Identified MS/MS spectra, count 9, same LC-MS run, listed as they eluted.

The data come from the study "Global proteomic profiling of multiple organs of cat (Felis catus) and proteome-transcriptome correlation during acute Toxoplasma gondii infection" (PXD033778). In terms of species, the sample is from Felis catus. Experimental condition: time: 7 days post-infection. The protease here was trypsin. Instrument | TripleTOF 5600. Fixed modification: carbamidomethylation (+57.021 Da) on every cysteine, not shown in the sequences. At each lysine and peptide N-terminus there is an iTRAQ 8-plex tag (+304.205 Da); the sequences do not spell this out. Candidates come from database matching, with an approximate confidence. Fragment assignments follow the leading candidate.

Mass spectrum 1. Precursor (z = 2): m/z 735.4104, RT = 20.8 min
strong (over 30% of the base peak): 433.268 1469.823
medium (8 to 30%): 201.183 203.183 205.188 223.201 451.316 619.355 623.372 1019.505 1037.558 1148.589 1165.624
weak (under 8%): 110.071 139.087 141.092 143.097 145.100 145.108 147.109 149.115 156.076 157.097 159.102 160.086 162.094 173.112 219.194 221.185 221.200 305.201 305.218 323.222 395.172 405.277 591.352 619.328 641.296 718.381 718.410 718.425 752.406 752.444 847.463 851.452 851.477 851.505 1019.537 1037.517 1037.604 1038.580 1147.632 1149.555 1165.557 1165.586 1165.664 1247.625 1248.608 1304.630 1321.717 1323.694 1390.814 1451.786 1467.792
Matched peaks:
- 451.316: y1
- 623.372: y3
- 752.406: y4
- 851.477: y5
- 1037.558: y6
- 433.268: b1
- 619.355: b2
- 718.425: b3
- 847.463: b4
- 1019.505: b6
- 1019.537: y6-H2O
- 405.277: a1
- 591.352: a2
- 1469.823: prec
Top candidate: QWVEGDK
P(correct): 0.98
Next best: none in contention
Calculated monoisotopic mass: 1468.8136 Da

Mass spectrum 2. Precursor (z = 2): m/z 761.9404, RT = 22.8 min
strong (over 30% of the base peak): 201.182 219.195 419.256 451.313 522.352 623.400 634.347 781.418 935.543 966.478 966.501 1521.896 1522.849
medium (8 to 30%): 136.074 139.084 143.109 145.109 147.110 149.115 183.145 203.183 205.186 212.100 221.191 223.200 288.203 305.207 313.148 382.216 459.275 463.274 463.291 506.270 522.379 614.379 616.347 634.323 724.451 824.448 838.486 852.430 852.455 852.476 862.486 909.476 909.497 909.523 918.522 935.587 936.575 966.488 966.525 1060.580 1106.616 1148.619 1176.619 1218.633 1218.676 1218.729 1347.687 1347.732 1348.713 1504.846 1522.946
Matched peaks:
- 451.313: y1
- 614.379: y2
- 862.486: y4
- 1060.580: y6
- 463.274: b2
- 909.497: b6
- 1522.849: prec
- 136.074: imm. Y
- 305.207: intact tag
Top candidate: GTPTFTYK
P(correct): 0.90
Next best: none in contention
Calculated monoisotopic mass: 1521.8653 Da

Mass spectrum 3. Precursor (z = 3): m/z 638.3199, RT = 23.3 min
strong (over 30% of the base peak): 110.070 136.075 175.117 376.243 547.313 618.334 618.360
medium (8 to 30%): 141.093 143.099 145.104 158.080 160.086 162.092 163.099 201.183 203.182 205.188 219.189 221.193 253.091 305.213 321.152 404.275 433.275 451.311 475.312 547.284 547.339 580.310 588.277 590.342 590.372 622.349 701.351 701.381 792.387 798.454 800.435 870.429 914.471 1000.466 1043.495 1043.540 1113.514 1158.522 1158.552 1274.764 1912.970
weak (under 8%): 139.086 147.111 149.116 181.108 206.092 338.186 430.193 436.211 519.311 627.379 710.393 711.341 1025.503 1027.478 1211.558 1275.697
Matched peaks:
- 175.117: y1
- 338.186: y2
- 588.277: y4
- 701.351: y5
- 800.435: y6
- 914.471: y7
- 1158.552: y9
- 376.243: b1
- 433.275: b2
- 547.313: b3
- 618.360: b4
- 870.429: b6
- 1113.514: b8
- 321.152: y2-NH3
- 1025.503: y8-H2O
- 519.311: a3
- 253.091: internal HD
- 110.070: imm. H
- 136.075: imm. Y
- 305.213: intact tag
Top candidate: AGNAHDENVLSYYR
P(correct): 0.99
Next best: none in contention
Calculated monoisotopic mass: 1911.9382 Da

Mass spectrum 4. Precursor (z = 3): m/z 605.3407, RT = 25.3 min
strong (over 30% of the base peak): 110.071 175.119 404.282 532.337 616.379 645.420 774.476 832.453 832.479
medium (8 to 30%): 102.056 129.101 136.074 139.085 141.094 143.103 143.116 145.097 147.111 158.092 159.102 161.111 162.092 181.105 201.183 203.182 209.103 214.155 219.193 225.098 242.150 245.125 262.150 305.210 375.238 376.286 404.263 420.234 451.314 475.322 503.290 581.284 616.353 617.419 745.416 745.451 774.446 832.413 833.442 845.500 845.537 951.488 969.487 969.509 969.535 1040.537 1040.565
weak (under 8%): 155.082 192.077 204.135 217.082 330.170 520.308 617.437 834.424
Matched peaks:
- 175.119: y1
- 262.150: y2
- 375.238: y3
- 503.290: y4
- 616.379: y5
- 745.416: y6
- 832.453: y7
- 969.509: y8
- 1040.537: y9
- 404.282: b1
- 475.322: b2
- 532.337: b3
- 645.420: b4
- 774.476: b5
- 845.500: b6
- 158.092: y1-NH3
- 245.125: y2-NH3
- 951.488: y8-H2O
- 376.286: a1
- 209.103: internal AH
- 214.155: internal LQ-CO
- 217.082: internal SE
- 225.098: internal HS
- 242.150: internal LQ
- 102.056: imm. E
- 110.071: imm. H
- 305.210: intact tag
Top candidate: VAGIEAHSELQISR
P(correct): 0.99
Next best: none in contention
Calculated monoisotopic mass: 1813.0001 Da

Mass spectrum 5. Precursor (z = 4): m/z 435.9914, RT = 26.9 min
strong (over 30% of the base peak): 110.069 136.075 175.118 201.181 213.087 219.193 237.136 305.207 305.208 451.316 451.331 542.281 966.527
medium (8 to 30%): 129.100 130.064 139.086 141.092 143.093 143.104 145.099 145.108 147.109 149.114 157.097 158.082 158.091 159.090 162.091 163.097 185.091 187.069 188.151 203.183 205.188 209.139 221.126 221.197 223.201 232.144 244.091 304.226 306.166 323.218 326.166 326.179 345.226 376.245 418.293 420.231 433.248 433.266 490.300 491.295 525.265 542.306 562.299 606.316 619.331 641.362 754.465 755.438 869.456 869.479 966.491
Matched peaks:
- 175.118: y1
- 542.281: y4
- 641.362: y5
- 869.456: y7
- 966.527: y8
- 433.266: b1
- 490.300: b2
- 619.331: b3
- 158.091: y1-NH3
- 525.265: y4-NH3
- 244.091: internal GEG
- 326.166: internal PDL
- 562.299: internal PDLVH
- 110.069: imm. H
- 305.208: intact tag
Top candidate: QGEGVPDLVHVMR
P(correct): 0.99
Next best: none in contention
Calculated monoisotopic mass: 1739.9295 Da

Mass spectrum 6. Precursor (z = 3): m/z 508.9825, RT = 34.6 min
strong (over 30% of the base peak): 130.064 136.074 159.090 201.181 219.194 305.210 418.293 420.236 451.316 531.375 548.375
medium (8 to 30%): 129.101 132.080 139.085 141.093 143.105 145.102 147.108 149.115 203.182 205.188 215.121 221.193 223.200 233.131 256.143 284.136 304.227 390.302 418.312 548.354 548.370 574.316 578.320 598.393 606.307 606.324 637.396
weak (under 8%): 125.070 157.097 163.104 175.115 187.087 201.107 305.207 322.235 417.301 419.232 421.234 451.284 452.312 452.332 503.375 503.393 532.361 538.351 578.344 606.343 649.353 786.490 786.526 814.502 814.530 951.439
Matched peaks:
- 451.316: y1
- 548.370: y2
- 418.293: b1
- 531.375: b2
- 814.502: b4
- 390.302: a1
- 503.375: a2
- 136.074: imm. Y
- 159.090: imm. W
- 305.210: intact tag
Top candidate: ILPWYPK
P(correct): 0.98
Next best: none in contention
Calculated monoisotopic mass: 1523.9325 Da

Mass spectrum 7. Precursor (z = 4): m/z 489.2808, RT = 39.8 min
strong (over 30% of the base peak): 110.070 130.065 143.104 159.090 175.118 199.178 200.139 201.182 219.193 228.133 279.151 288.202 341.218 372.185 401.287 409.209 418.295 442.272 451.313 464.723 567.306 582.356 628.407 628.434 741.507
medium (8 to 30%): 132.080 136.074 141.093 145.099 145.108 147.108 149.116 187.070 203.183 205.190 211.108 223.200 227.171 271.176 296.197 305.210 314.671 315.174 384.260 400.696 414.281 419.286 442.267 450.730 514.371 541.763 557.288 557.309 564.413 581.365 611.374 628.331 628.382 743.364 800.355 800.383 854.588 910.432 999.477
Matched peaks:
- 175.118: y1
- 288.202: y2
- 401.287: y3
- 514.371: y4
- 628.407: y5
- 741.507: y6
- 854.588: y7
- 442.272: b1
- 557.288: b2
- 279.151: b2^2
- 628.331: b3
- 314.671: b3^2
- 743.364: b4
- 372.185: b4^2
- 800.383: b5
- 400.696: b5^2
- 464.723: b6^2
- 999.477: b7
- 271.176: y2-NH3
- 384.260: y3-NH3
- 419.286: y7-NH3^2
- 910.432: b6-H2O
- 541.763: b8-H2O^2
- 414.281: a1
- 341.218: internal LLN
- 442.267: internal TLLN
- 110.070: imm. H
- 305.210: intact tag
Top candidate: HDADGQATLLNLLLR
P(correct): 0.99
Next best: none in contention
Calculated monoisotopic mass: 1953.0950 Da

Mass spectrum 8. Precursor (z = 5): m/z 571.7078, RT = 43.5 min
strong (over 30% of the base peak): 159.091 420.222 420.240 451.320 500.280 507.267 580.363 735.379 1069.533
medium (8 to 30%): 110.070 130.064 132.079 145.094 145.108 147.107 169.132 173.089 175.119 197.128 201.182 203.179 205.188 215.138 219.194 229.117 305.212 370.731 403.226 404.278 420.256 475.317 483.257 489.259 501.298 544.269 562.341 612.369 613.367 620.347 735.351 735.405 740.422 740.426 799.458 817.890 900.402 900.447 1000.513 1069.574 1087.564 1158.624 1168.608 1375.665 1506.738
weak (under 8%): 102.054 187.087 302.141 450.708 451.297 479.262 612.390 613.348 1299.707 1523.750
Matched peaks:
- 451.320: y1
- 580.363: y2
- 740.422: y10^2
- 420.240: b1
- 507.267: b2
- 620.347: b3
- 735.379: b4
- 1375.665: b10
- 1506.738: b11
- 817.890: b12^2
- 562.341: y2-H2O
- 403.226: y4-NH3^2
- 489.259: b2-H2O
- 102.054: imm. E
- 110.070: imm. H
- 305.212: intact tag
Top candidate: DSLDPSFTHAMQLLTAEIEK
P(correct): 0.90
Next best: none in contention
Calculated monoisotopic mass: 2853.5044 Da

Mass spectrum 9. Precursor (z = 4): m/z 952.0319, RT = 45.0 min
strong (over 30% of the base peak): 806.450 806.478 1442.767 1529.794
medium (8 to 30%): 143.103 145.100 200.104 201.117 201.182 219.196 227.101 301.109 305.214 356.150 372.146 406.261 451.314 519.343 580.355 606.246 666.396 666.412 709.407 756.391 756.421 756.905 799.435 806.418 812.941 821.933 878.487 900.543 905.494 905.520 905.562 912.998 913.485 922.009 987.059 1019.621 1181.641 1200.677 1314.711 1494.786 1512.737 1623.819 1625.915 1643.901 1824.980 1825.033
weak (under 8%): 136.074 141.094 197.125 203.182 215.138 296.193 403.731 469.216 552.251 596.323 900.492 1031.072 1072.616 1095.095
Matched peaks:
- 451.314: y1
- 580.355: y2
- 709.407: y3
- 806.450: y4
- 403.731: y4^2
- 905.520: y5
- 1643.901: y28^2
- 406.261: b1
- 519.343: b2
- 666.412: b3
- 1072.616: b7
- 1200.677: b9
- 1314.711: b10
- 1442.767: b11
- 1529.794: b12
- 821.933: b13^2
- 878.487: b14^2
- 922.009: b15^2
- 1031.072: b17^2
- 1095.095: b18^2
- 756.391: b12-H2O^2
- 756.905: b12-NH3^2
- 812.941: b13-H2O^2
- 1824.980: b15-H2O
- 912.998: b15-H2O^2
- 913.485: b15-NH3^2
- 200.104: internal AQ
- 215.138: internal LT
- 227.101: internal PE
- 305.214: intact tag
Top candidate: TIFPHTAGANQSLLSFAQGDVLTLLVPEEK
P(correct): 0.99
Next best: none in contention
Calculated monoisotopic mass: 3804.0923 Da